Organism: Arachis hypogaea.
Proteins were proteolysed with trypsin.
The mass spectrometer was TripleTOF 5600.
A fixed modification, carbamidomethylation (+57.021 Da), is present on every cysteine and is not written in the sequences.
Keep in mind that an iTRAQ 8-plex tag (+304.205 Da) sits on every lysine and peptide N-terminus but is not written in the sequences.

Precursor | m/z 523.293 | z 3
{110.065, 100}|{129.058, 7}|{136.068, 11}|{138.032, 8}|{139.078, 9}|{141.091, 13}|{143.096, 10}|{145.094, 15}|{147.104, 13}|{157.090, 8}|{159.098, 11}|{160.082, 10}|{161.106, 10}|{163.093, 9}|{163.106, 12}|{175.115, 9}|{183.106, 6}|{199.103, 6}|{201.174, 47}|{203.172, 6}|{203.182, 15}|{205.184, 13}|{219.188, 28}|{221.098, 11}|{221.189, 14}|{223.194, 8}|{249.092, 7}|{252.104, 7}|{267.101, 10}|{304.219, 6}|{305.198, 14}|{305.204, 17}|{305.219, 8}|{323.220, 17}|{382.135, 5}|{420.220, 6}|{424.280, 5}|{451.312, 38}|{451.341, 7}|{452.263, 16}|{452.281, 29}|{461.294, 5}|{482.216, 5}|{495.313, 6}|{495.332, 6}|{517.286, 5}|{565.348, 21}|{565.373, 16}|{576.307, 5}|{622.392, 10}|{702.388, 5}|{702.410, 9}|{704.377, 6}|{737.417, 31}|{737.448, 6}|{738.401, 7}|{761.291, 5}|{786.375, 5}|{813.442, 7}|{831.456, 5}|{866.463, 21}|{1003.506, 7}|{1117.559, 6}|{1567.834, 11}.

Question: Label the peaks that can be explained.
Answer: 382.135 [int DEH], 424.280 [a1], 451.312 [y1], 452.281 [b1], 495.332 [a2], 517.286 [parent-H2O³⁺], 622.392 [b3], 702.410 [y3], 737.417 [b4], 813.442 [y4-H2O], 831.456 [y4], 866.463 [b5], 1003.506 [b6], 1117.559 [b7]

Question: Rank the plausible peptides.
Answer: FAVDEHNK (99%)

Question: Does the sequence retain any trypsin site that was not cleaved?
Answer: None were missed.

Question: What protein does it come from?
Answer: Cysteine proteinase inhibitor (Ahy_A08g040602, A0A445C0E0), residues 66 to 73 (shared; other genes: 5).

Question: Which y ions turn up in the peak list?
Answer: y1, y3 and y4.

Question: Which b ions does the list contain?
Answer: b1, b3, b4, b5, b6 and b7.